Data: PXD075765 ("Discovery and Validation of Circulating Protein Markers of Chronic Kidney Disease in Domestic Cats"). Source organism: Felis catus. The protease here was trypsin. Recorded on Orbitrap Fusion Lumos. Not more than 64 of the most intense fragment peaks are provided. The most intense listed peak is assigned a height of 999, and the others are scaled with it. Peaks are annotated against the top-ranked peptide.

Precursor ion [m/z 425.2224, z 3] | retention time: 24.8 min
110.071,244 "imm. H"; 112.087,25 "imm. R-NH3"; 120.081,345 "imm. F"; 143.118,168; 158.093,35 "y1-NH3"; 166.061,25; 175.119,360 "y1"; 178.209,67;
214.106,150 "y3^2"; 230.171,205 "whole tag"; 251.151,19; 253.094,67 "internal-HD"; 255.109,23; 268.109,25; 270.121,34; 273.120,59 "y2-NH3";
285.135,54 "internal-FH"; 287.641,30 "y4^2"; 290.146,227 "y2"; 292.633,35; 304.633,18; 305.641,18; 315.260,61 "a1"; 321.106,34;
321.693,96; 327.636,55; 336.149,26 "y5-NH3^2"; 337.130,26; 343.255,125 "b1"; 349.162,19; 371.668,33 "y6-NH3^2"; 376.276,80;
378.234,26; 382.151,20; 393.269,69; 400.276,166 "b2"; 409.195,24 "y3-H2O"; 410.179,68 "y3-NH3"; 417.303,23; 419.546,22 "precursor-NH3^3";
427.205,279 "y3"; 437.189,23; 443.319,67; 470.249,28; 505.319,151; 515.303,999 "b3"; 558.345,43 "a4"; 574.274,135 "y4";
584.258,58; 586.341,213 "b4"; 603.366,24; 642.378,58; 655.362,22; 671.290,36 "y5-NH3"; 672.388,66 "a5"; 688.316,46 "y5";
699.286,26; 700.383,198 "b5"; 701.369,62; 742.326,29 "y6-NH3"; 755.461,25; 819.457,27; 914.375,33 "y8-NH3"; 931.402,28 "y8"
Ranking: {"(tmt)-LGDANFHDR": 0.99}
Modifications: a TMT 6/10/11-plex tag on the N-terminus | Calculated mass: 1272.6414 Da | Bond coverage: 8 of 8 | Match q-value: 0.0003 | Source protein: Albumin domain-containing protein (LOC101095098, A0ABI7XF01) | Order not shown by the fragments: none